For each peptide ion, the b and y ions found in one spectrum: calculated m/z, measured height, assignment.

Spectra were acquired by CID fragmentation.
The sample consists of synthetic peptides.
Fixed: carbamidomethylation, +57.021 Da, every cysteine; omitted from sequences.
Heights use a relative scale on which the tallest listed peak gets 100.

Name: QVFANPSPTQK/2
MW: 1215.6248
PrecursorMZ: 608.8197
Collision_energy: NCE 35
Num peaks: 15
228.134 6 b2
375.203 4 b3
376.219 2 y3
386.203 2 y7^2+
446.240 5 b4
473.272 14 y4
495.256 10 y9^2+
544.790 1 y10^2+
560.283 20 b5
657.357 100 y6
744.367 4 b7
771.400 30 y7
842.437 13 y8
989.505 34 y9
1070.526 3 b10

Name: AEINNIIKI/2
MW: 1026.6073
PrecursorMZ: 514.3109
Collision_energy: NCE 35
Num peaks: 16
201.087 17 b2
260.197 70 y2
314.171 6 b3
373.281 21 y3
414.271 15 y7^2+
428.214 3 b4
448.764 100 b8^2+
478.792 2 y8^2+
486.365 9 y4
542.257 7 b5
600.408 5 y5
655.341 22 b6
714.451 25 y6
768.425 86 b7
827.535 37 y7
896.520 34 b8

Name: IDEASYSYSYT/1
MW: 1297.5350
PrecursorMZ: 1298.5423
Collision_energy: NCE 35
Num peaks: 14
370.161 3 y3
429.198 9 b4
516.230 4 b5
533.224 4 y4
620.256 9 y5
679.293 29 b6
766.325 17 b7
783.320 13 y6
870.352 12 y7
929.389 59 b8
941.389 4 y8
1016.421 31 b9
1070.431 8 y9
1179.484 100 b10

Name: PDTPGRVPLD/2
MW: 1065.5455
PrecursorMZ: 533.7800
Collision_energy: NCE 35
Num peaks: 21
213.087 28 b2
247.129 4 y2
314.135 42 b3
344.182 30 y3
362.193 3 b7^2+
377.216 9 y7^2+
411.187 12 b4
427.740 24 y8^2+
443.250 9 y4
467.261 57 b9^2+
468.209 24 b5
485.254 7 y9^2+
599.351 3 y5
624.310 9 b6
656.373 12 y6
723.378 36 b7
753.425 100 y7
820.431 3 b8
854.473 39 y8
933.515 4 b9
969.500 7 y9

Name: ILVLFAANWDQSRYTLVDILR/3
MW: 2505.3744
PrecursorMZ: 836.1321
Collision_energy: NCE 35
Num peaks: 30
326.244 10 b3
401.287 6 y3
439.328 6 b4
516.314 7 y4
574.843 5 y9^2+
586.396 7 b5
615.382 14 y5
618.359 10 y10^2+
657.433 9 b6
682.388 13 y11^2+
728.466 18 y6
739.902 9 y12^2+
757.909 7 b13^2+
829.514 5 y7
889.965 47 y14^2+
925.481 58 y15^2+
946.507 5 b16^2+
961.000 74 y16^2+
992.578 7 y8
996.041 5 b17^2+
1028.593 4 b9
1034.534 100 y17^2+
1053.555 2 b18^2+
1091.076 67 y18^2+
1110.097 3 b19^2+
1140.610 63 y19^2+
1143.620 2 b10
1166.639 3 b20^2+
1197.152 2 y20^2+
1271.678 2 b11

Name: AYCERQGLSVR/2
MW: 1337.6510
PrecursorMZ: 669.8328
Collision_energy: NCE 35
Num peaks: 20
235.108 7 b2
274.187 13 y2
361.219 27 y3
395.138 13 b3
408.246 100 y7^2+
472.767 7 y8^2+
474.303 13 y4
524.181 7 b4
531.325 47 y5
533.243 33 b9^2+
552.783 20 y9^2+
582.777 13 b10^2+
634.314 27 y10^2+
659.383 60 y6
680.282 27 b5
808.341 13 b6
865.362 13 b7
978.446 40 b8
1065.478 20 b9
1164.547 53 b10

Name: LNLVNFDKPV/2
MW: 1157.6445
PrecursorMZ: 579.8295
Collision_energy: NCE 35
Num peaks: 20
215.139 40 y2
228.134 40 b2
341.218 38 b3
343.234 14 y3
440.287 28 b4
458.261 28 y4
466.266 25 y8^2+
472.764 3 b8^2+
521.290 29 b9^2+
523.287 8 y9^2+
554.330 15 b5
605.329 25 y5
701.398 12 b6
719.372 100 y6
816.425 25 b7
818.441 53 y7
931.525 47 y8
944.520 75 b8
1041.573 3 b9
1045.568 6 y9

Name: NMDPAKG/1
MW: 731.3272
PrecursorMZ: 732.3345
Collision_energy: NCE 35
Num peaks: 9
246.091 3 b2
275.171 2 y3
361.118 6 b3
372.224 100 y4
458.170 4 b4
487.251 14 y5
529.208 15 b5
618.292 14 y6
657.302 7 b6

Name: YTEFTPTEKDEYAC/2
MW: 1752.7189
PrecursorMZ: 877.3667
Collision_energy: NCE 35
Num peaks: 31
250.086 2 y2
265.118 1 b2
394.161 6 b3
413.149 5 y3
541.229 6 b4
542.192 4 y4
606.775 13 b10^2+
607.256 10 y10^2+
642.277 18 b5
657.218 2 y5
671.296 4 b11^2+
680.790 3 y11^2+
739.330 6 b6
745.311 9 y12^2+
752.828 10 b12^2+
785.313 11 y6
788.346 48 b13^2+
795.835 3 y13^2+
840.377 4 b7
914.356 4 y7
969.420 6 b8
1015.404 2 y8
1097.515 4 b9
1112.456 100 y9
1212.542 6 b10
1213.504 29 y10
1341.584 13 b11
1360.573 11 y11
1489.615 2 y12
1504.648 33 b12
1575.685 38 b13

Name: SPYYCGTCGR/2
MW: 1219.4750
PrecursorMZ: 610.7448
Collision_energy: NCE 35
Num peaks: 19
185.092 2 b2
232.140 3 y2
348.155 21 b3
355.639 4 y6^2+
392.171 8 y3
437.171 2 y7^2+
493.219 11 y4
511.219 18 b4
518.702 40 y8^2+
550.240 48 y5
567.229 39 y9^2+
671.249 11 b5
710.271 100 y6
728.271 2 b6
829.319 2 b7
873.334 62 y7
989.349 2 b8
1036.397 24 y8
1046.371 1 b9

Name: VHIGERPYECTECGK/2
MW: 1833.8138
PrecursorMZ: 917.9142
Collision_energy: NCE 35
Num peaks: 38
350.219 35 b3
364.165 60 y3
395.222 10 b7^2+
407.240 12 b4
442.168 4 y7^2+
476.754 4 b8^2+
493.208 7 y4
523.700 2 y8^2+
536.283 15 b5
541.275 3 b9^2+
572.226 4 y9^2+
594.255 25 y5
621.290 5 b10^2+
650.276 3 y10^2+
671.814 8 b11^2+
692.384 58 b6
714.798 12 y11^2+
736.335 24 b12^2+
743.308 29 y12^2+
754.286 69 y6
789.437 51 b7
799.851 73 y13^2+
816.351 54 b13^2+
844.861 42 b14^2+
868.380 52 y14^2+
883.328 35 y7
952.500 13 b8
1081.542 75 b9
1143.445 64 y9
1241.573 13 b10
1299.546 46 y10
1342.621 14 b11
1428.588 8 y11
1471.663 100 b12
1485.610 53 y12
1598.694 16 y13
1631.694 4 b13
1688.716 9 b14

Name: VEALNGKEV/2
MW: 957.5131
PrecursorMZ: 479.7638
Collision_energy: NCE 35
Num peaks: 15
216.626 9 y4^2+
229.118 56 b2
247.129 27 y2
330.190 2 y6^2+
356.703 34 b7^2+
365.708 6 y7^2+
375.224 52 y3
413.239 41 b4
421.224 100 b8^2+
430.230 14 y8^2+
584.304 77 b6
712.399 86 b7
730.409 3 y7
841.441 59 b8
859.452 3 y8